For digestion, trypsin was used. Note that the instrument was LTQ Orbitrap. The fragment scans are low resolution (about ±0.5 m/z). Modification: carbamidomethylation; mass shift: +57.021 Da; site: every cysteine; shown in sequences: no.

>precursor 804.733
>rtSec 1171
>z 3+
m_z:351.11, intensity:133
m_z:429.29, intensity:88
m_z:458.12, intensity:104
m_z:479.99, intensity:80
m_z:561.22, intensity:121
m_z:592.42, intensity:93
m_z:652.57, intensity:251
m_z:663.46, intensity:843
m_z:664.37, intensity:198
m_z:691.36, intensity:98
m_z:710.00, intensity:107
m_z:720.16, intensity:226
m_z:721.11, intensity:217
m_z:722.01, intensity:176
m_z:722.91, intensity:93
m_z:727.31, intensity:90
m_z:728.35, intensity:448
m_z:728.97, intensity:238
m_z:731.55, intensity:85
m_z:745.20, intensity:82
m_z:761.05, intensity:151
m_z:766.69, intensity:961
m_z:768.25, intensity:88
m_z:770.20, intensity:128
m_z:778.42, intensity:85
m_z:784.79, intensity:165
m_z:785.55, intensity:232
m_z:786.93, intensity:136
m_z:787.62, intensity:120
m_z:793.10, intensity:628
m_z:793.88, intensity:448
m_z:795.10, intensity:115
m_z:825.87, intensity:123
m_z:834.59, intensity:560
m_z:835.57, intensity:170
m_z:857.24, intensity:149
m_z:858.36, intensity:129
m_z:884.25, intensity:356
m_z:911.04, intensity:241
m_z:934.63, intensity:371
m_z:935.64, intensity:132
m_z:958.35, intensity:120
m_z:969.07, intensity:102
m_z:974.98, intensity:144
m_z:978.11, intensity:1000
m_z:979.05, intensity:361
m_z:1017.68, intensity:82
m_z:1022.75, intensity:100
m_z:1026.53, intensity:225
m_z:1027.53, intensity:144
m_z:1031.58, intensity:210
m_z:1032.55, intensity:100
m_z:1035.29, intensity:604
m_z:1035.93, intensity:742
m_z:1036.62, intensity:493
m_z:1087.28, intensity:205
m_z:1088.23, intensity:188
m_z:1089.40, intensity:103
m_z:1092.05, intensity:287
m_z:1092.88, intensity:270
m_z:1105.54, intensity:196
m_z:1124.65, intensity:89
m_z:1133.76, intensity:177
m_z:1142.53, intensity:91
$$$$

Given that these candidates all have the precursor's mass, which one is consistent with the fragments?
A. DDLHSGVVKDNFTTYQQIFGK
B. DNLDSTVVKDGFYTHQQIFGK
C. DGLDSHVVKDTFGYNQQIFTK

Best fit: B
Series b and y, matched ions: 12 for A, 25 for B and 4 for C.

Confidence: 99%
Peak labels: y3 351.11 | b4 458.12 | y8^2 479.99 | y5 592.42 | y17^3 652.57 | y11^2 663.46 | b7-H2O 727.31 | b7 745.20 | y20^3 766.69 | b14^2 778.42 | y13^2 784.79 | y14^2 834.59 | y15^2 884.25 | b16^2 911.04 | y16^2 934.63 | y8 958.35 | b17^2 974.98 | y17^2 978.11 | b18^2 1031.58 | y18^2 1035.93 | y19^2 1092.05 | b20^2 1133.76